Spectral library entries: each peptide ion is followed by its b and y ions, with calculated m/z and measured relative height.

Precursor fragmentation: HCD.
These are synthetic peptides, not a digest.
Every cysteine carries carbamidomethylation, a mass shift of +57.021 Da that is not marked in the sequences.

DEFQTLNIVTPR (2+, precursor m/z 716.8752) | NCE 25
175.119/8% <y1>
245.077/48% <b2>
272.172/57% <y2>
373.219/100% <y3>
392.145/24% <b3>
472.288/38% <y4>
520.204/10% <b4>
521.306/5% <y9^2>
585.372/18% <y5>
594.840/15% <y10^2>
621.251/13% <b5>
699.415/64% <y6>
734.336/9% <b6>
812.499/45% <y7>
848.378/17% <b7>
913.547/91% <y8>
961.463/17% <b8>
1041.605/37% <y9>
1060.531/7% <b9>
1161.579/4% <b10>
1188.674/9% <y10>

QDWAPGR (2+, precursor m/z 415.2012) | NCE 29
175.119/23% <y1>
200.619/1% <y4^2>
232.140/6% <y2>
244.093/7% <b2>
329.193/100% <y3>
400.230/50% <y4>
430.172/2% <b3>
586.310/50% <y5>
701.337/11% <y6>

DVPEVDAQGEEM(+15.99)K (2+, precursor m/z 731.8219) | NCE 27
147.113/1% <y1>
215.103/2% <b2>
294.148/2% <y2>
312.155/1% <b3>
423.191/2% <y3>
441.198/4% <b4>
511.727/1% <y9^2>
540.266/1% <b5>
552.233/1% <y4>
576.248/1% <y10^2>
609.255/4% <y5>
624.774/100% <y11^2>
674.308/1% <y12^2>
726.330/1% <b7>
737.313/2% <y6>
808.351/3% <y7>
854.389/1% <b8>
923.378/8% <y8>
1022.446/8% <y9>
1151.489/3% <y10>
1248.541/8% <y11>

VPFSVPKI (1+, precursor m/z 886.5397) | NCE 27
197.128/8% <b2>
260.197/5% <y2>
344.197/9% <b3>
357.250/100% <y3>
431.229/45% <b4>
456.318/14% <y4>
530.297/83% <b5>
543.350/14% <y5>
755.445/10% <b7>
787.471/11% <y7>

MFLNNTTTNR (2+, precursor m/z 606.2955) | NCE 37
175.119/29% <y1>
279.116/57% <b2>
289.162/17% <y2>
390.210/15% <y3>
392.200/7% <b3>
491.257/31% <y4>
592.305/30% <y5>
706.348/49% <y6>
820.391/100% <y7>
933.475/78% <y8>
1080.543/14% <y9>

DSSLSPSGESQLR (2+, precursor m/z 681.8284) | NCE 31
175.119/5% <y1>
203.066/4% <b2>
288.203/2% <y2>
290.098/10% <b3>
403.182/4% <b4>
416.262/1% <y3>
437.225/16% <y8^2>
480.741/4% <y9^2>
490.214/6% <b5>
503.294/7% <y4>
632.336/1% <y5>
689.358/9% <y6>
776.390/11% <y7>
873.442/100% <y8>
960.474/50% <y9>
1073.559/8% <y10>
1160.591/3% <y11>

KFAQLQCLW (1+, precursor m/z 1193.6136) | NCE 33
205.097/9% <y1>
276.171/15% <b2>
318.181/12% <y2>
347.208/16% <b3>
475.266/44% <b4>
478.212/20% <y3>
588.350/100% <b5>
606.270/9% <y4>
716.409/78% <b6>
719.354/5% <y5>
847.413/3% <y6>
876.440/64% <b7>
918.450/3% <y7>
989.524/74% <b8>
1065.519/2% <y8>

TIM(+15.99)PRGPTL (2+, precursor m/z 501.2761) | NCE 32
132.102/10% <y1>
215.139/28% <b2>
233.150/1% <y2>
320.692/1% <y6^2>
330.202/1% <y3>
362.174/3% <b3>
385.205/3% <b7^2>
387.224/1% <y4>
394.210/5% <y7^2>
450.752/1% <y8^2>
543.325/3% <y5>
615.328/1% <b5>
640.378/100% <y6>
672.350/2% <b6>
769.403/6% <b7>
787.413/100% <y7>
870.450/4% <b8>
900.497/2% <y8>

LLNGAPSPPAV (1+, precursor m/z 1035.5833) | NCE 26
227.175/1% <b2>
286.176/1% <y3>
341.218/1% <b3>
383.229/100% <y4>
398.240/1% <b4>
469.277/6% <b5>
470.261/2% <y5>
566.330/2% <b6>
567.314/68% <y6>
638.351/4% <y7>
653.362/7% <b7>
695.372/3% <y8>
750.414/2% <b8>
809.415/4% <y9>
847.467/1% <b9>
918.504/4% <b10>
922.499/1% <y10>

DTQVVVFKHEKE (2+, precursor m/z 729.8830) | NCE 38
148.060/6% <y1>
217.082/33% <b2>
276.155/28% <y2>
345.140/83% <b3>
405.198/18% <y3>
444.209/55% <b4>
458.748/4% <y7^2>
459.258/2% <b8^2>
508.282/1% <y8^2>
542.257/100% <y4>
543.277/25% <b5>
642.346/6% <b6>
670.352/39% <y5>
817.420/28% <y6>
916.489/29% <y7>
917.509/9% <b8>
1015.557/28% <y8>
1114.625/11% <y9>